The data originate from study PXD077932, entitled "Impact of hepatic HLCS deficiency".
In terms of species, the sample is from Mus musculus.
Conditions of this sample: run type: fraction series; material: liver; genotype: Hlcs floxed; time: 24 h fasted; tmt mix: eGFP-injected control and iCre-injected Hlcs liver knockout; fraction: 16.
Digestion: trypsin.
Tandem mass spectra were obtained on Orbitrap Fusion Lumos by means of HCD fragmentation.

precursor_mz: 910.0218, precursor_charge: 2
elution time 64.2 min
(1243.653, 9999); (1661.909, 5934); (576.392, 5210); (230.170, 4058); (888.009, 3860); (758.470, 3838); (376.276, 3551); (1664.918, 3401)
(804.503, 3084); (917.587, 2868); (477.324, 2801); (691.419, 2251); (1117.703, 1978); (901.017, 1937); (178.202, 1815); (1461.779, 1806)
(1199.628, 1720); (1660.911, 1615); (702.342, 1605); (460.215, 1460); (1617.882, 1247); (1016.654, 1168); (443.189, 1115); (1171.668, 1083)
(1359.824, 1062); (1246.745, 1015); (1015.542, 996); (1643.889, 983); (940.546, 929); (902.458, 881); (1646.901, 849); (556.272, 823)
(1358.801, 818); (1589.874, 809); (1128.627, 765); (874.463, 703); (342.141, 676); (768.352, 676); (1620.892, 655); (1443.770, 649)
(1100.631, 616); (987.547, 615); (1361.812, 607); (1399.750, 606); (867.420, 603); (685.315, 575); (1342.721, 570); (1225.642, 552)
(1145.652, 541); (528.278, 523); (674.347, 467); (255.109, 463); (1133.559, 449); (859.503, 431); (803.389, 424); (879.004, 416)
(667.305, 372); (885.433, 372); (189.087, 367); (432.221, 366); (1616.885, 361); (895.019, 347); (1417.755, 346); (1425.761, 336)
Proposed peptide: TSDRLETVILDVTK[+229.1629]
Estimated confidence: high
Not ruled out: none
Mods: a TMT 6/10/11-plex tag on K14
Formula: C76[13C]4H140N19[15N]O27
Intensity explained: 63%
Backbone bonds with an ion: 13 of 13
Order not fixed by the main ion series: none
Interpreted peaks:
(1243.653, 9999) b11; (1661.909, 5934) n/a; (576.392, 5210) y3; (230.170, 4058) intact tag; (888.009, 3860) n/a; (758.470, 3838) y11++; (376.276, 3551) y1; (1664.918, 3401) n/a
(804.503, 3084) y5; (917.587, 2868) y6; (477.324, 2801) y2; (691.419, 2251) y4; (1117.703, 1978) y8; (901.017, 1937) p-H2O++; (178.202, 1815) n/a; (1461.779, 1806) n/a
(1199.628, 1720) n/a; (1660.911, 1615) n/a; (702.342, 1605) b6; (460.215, 1460) b4; (1617.882, 1247) n/a; (1016.654, 1168) y7; (443.189, 1115) b4-NH3; (1171.668, 1083) n/a
(1359.824, 1062) y10; (1246.745, 1015) y9; (1015.542, 996) b9; (1643.889, 983) n/a; (940.546, 929) n/a; (902.458, 881) b8; (1646.901, 849) n/a; (556.272, 823) b5-NH3
(1358.801, 818) n/a; (1589.874, 809) n/a; (1128.627, 765) b10; (874.463, 703) a8; (342.141, 676) n/a; (768.352, 676) n/a; (1620.892, 655) n/a; (1443.770, 649) b13
(1100.631, 616) a10; (987.547, 615) a9; (1361.812, 607) n/a; (1399.750, 606) n/a; (867.420, 603) n/a; (685.315, 575) b6-NH3; (1342.721, 570) b12; (1225.642, 552) b11-H2O
(1145.652, 541) n/a; (528.278, 523) n/a; (674.347, 467) a6; (255.109, 463) n/a; (1133.559, 449) n/a; (859.503, 431) y13++; (803.389, 424) b7; (879.004, 416) n/a
(667.305, 372) n/a; (885.433, 372) b8-NH3; (189.087, 367) b2; (432.221, 366) a4; (1616.885, 361) n/a; (895.019, 347) n/a; (1417.755, 346) n/a; (1425.761, 336) b13-H2O